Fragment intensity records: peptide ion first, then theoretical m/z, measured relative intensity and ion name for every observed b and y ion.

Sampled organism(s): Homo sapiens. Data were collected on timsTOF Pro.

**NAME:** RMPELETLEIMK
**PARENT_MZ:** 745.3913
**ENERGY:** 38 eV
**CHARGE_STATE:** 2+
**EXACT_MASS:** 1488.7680
mass/charge	Int.	assignment
278.153	6572	y2
391.237	7715	y3
627.328	2761	b5
734.412	7144	y6
756.371	2666	b6
857.419	7905	b7
863.454	5713	y7
970.503	7808	b8
1099.545	10000	b9
1202.634	6475	y10
1212.629	5049	b10
1343.670	2095	b11

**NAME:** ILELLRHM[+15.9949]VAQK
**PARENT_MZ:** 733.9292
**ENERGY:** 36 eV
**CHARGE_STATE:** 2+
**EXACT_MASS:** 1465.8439
mass/charge	Int.	assignment
356.218	6973	b3
469.302	6050	b4
738.487	10000	b6
885.472	6304	y7
1111.641	6050	y9
1240.683	5464	y10
1320.746	3110	b11
1353.767	5044	y11

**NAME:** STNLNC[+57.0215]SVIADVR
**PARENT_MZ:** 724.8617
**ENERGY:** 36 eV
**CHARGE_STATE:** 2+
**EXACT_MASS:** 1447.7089
mass/charge	Int.	assignment
274.187	5688	y2
303.130	5981	b3
389.214	3137	y3
416.214	6274	b4
460.251	10000	y4
530.257	5391	b5
573.336	6128	y5
672.404	5391	y6
690.288	4314	b6
759.436	4216	y7
876.388	4756	b8
919.467	6519	y8
1033.510	8433	y9
1060.509	1569	b10
1146.594	1177	y10
1260.636	2402	y11
1274.604	5586	b12

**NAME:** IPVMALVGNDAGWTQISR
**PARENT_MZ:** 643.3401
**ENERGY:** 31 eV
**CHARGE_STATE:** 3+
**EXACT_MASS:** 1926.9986
mass/charge	Int.	assignment
375.235	6240	y3
512.290	6582	b5
604.341	10000	y5
625.374	7520	b6
724.443	8032	b7
781.464	9658	b8
790.421	5044	y6
847.442	5811	y7
918.479	5044	y8
1138.593	4529	b12

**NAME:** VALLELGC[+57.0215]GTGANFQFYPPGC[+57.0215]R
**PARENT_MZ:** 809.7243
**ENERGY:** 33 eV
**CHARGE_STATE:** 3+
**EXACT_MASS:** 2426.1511
mass/charge	Int.	assignment
489.224	8164	y4
586.271	6328	y9²⁺
586.277	8062	y5
639.408	7246	b6
856.460	10000	b8
913.481	4695	b9
1024.467	7451	y8

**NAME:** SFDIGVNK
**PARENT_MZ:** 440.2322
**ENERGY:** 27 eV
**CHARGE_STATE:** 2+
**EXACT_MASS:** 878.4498
mass/charge	Int.	assignment
261.156	6484	y2
417.246	4729	y4
530.330	4866	y5
645.357	10000	y6
792.425	3647	y7

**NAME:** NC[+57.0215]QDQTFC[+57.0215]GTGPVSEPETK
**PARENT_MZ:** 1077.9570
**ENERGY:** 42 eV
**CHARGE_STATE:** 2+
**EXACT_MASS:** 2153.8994
mass/charge	Int.	assignment
248.160	3376	y2
275.081	5000	b2
403.139	5088	b3
474.256	5386	y4
518.166	3247	b4
603.298	3247	y5
690.330	10000	y6
747.273	4915	b6
886.452	3035	y8
894.341	4443	b7
943.473	2693	y9
1044.521	3931	y10
1054.372	3120	b8
1101.542	3760	y11
1111.393	427	b9
1212.441	4272	b10
1261.573	3718	y12
1269.462	854	b11
1408.641	4146	y13
1465.583	1239	b13
1509.689	4402	y14
1681.658	2051	b15